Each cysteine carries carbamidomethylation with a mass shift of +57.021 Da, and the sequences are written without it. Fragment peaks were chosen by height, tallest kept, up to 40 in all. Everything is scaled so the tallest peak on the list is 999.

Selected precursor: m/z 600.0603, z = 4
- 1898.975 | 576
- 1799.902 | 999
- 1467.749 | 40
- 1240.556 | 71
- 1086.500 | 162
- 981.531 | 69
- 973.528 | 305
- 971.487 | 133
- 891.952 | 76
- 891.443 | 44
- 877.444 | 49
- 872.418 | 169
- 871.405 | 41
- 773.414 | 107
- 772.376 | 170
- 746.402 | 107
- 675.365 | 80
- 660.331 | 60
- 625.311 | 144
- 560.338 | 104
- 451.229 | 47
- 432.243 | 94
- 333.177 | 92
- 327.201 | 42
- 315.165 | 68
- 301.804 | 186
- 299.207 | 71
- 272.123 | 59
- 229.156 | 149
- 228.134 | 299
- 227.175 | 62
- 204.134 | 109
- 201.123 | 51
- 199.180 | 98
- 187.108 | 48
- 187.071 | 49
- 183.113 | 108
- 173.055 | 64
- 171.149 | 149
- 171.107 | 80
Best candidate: GDVGAVVGTIRYYGGWADKVEGK - 90%
Modified residues: none; Chemical formula: C108H165N29O33; Mass error: -0.2 ppm; Intensity explained: 56%; Backbone bonds with an ion: 10 of 22; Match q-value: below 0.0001; Organism: Sordaria macrospora
Interpreted peaks:
ion	m/z
y16+	1799.902
y17+	1898.975
internal VGA	228.134
y9-H2O+	971.487
y2+	204.134
y7+	746.402
y5+	560.338
y4+	432.243
y3+	333.177
y6+	675.365
y16-H2O++ isotope	891.952
y3-H2O+	315.165
b2+	173.055
b3+	272.123
internal AD	187.071
y2-NH3+	187.108
y16-H2O++	891.443
internal VGAV	327.201

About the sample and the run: Species: Sordaria macrospora. Sample details: strain: R19027 (wild type); genotype: wild type; genome: PRJNA391581; material: mycelium; time: 7 days; medium: BMM liquid medium; method: trypsin digestion, pH 8. The peptides result from digestion with trypsin.